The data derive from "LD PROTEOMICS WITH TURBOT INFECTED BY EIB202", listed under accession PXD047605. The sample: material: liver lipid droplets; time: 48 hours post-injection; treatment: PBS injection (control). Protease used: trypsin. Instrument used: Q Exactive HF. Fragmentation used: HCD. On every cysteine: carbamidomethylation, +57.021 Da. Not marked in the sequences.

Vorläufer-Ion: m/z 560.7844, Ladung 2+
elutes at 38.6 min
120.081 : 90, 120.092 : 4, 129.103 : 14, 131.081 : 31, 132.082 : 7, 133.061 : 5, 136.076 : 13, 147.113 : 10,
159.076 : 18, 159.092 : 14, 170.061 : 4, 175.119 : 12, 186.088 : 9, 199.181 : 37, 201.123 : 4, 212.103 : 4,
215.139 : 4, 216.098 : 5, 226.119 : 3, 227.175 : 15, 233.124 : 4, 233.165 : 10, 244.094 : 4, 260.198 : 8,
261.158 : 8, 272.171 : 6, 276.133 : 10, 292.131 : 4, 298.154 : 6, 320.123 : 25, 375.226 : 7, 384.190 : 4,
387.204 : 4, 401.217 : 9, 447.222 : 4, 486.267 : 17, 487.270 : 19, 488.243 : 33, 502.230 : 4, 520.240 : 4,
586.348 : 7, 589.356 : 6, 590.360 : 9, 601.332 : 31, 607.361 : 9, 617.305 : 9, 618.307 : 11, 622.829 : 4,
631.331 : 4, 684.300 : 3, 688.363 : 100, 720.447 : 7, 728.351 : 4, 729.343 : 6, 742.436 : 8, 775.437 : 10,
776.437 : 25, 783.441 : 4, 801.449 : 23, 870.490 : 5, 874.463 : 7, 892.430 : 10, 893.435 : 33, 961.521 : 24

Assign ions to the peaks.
{"y1 +R": 175.119, "y3 +PE": 401.217, "y4 +S": 488.243, "y5 +I": 601.332, "y6 +S": 688.363, "y7 +L": 801.449, "b3 +GDF": 320.123, "b5 +LS": 520.240, "y3-NH3": 384.190, "y7-H2O": 783.441, "b5-H2O": 502.230, "a3": 292.131, "internal LS": 201.123, "internal FL-CO": 233.165, "internal FL": 261.158, "immonium F": 120.081}

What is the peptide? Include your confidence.
GDFLSISPER 99%
Probable second peptide in the scan: SAGQWTIDLK (2+, m/z 559.80): y1 147.113, b2 159.076, b3 216.098, y2 260.198, y3 375.226, y5 589.356, y6 775.437